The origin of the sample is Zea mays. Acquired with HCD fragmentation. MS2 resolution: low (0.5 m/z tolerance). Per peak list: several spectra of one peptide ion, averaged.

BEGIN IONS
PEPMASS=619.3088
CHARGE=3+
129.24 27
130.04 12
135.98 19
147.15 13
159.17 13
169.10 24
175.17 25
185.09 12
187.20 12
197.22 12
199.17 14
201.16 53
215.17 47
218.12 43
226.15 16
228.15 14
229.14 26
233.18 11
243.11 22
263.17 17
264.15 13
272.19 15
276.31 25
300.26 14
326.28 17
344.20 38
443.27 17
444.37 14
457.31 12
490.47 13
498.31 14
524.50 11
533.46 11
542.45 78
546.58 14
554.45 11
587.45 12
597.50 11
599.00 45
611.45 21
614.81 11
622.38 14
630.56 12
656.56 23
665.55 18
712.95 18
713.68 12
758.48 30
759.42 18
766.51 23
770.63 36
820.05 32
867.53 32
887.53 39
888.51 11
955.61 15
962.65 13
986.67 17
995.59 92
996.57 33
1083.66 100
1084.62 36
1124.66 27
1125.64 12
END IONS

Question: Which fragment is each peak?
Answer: 147.15 = y1 +K, 554.45 = y5, 611.45 = y6 +G, 758.48 = y7 +F, 887.53 = y8 +E, 986.67 = y9 +V, 1083.66 = y10 +P, 542.45 = y10²⁺, 599.00 = y11²⁺ +L, 656.56 = y12²⁺ +D, 712.95 = y13²⁺ +L, 770.63 = y14²⁺ +D, 820.05 = y15²⁺ +V, 218.12 = b2 +GC(cam), 533.46 = y10-H2O²⁺, 759.42 = y7 M+1, 888.51 = y8 M+1, 1084.62 = y10 M+1

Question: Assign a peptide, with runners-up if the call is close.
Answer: GC(cam)VDLDLPVEFGGGHRK
Confidence: very high, 99%

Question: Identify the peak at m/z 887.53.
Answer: m/z 887.53, ion y8, the last 8 residues (EFGGGHRK), charge 1+.

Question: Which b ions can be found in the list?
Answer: b2.

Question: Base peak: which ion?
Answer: m/z 1083.66 is identified as y10, representing the last 10 residues (PVEFGGGHRK), charge 1+.

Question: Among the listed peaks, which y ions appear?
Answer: y1, y5, y6, y7, y8, y9, y10, y11, y12, y13, y14 and y15.